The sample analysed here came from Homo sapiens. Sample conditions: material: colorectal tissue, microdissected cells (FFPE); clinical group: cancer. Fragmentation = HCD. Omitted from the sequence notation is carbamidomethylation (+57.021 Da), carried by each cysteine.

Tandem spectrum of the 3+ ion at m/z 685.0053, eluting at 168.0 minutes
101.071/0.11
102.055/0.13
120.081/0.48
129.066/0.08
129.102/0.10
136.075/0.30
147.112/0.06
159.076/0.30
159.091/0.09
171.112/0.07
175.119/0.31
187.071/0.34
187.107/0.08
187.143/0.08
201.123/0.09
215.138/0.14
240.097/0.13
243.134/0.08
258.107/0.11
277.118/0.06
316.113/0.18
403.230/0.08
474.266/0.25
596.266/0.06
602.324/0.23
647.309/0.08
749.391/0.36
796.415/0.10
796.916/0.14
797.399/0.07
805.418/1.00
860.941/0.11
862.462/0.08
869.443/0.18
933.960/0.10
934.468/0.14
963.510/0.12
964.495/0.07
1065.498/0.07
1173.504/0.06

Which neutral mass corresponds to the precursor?
2051.994 Da, the result of (m/z minus 1.00728) times 3.

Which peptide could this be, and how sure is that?
DAEQPTRYETLFQALDR - 0.99

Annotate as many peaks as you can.
imm Q 101.071
imm E 102.055
imm F 120.081
imm Y 136.075
a2 159.076
y1 175.119
b2 187.071
TL-CO internal 187.143
TL internal 215.138
EQ-H2O internal 240.097
EQ internal 258.107
b3 316.113
y3 403.230
y4 474.266
b10++ 596.266
y5 602.324
PTRYE internal 647.309
y6 749.391
y13-H2O++ 796.415
y13-H2O++ 13C 796.916
y13++ 805.418
y14-NH3++ 860.941
y14++ 869.443
y15++ 933.960
y15++ 13C 934.468
b10-H2O 1173.504

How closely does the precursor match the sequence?
The m/z should be 685.0044 in theory, so the error is +1.4 ppm.

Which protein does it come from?
Mitochondrial adenyl nucleotide antiporter SLC25A24 (SLC25A24, Q6NUK1), residues 17 to 33.